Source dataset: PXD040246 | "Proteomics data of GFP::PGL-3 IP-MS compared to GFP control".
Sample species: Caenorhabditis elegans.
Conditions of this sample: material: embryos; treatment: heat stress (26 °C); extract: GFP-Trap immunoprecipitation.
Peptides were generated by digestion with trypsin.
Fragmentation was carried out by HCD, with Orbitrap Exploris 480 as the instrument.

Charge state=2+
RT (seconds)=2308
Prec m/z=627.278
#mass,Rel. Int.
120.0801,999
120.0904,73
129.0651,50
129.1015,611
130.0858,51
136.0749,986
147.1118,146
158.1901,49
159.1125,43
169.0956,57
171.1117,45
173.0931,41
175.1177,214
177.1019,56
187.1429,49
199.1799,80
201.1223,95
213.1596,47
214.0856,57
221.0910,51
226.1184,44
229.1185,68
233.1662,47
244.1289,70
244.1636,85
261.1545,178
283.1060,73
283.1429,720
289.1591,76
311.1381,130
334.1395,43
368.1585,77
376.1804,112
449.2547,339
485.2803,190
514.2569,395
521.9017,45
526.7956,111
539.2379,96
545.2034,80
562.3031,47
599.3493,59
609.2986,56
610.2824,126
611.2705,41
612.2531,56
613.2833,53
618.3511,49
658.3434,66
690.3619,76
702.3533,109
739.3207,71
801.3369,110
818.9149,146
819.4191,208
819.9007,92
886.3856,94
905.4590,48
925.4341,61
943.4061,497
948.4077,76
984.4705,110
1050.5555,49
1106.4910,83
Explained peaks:
- y1, 147.1118
- y2, 261.1545
- y3, 376.1804
- y4, 539.2379
- y5, 610.2824
- y6, 739.3207
- y7, 886.3856
- y8, 943.4061
- y9, 1106.4910
- b2, 311.1381
- b3, 368.1585
- y1-H2O, 129.1015
- y1-NH3, 130.0858
- y2-NH3, 244.1289
- a2, 283.1429
- internal YG, 221.0910
- internal GFE, 334.1395
- imm(F), 120.0801
- imm(Y), 136.0749
Hits: {"FYGFEAYDNK": 0.99}
Mods: none
Calculated monoisotopic mass: 1252.5401 Da
Bond coverage: 9 of 9
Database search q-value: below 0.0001
Species: Caenorhabditis elegans
Measured neutral mass: 1252.541 Da
Order taken from the database: none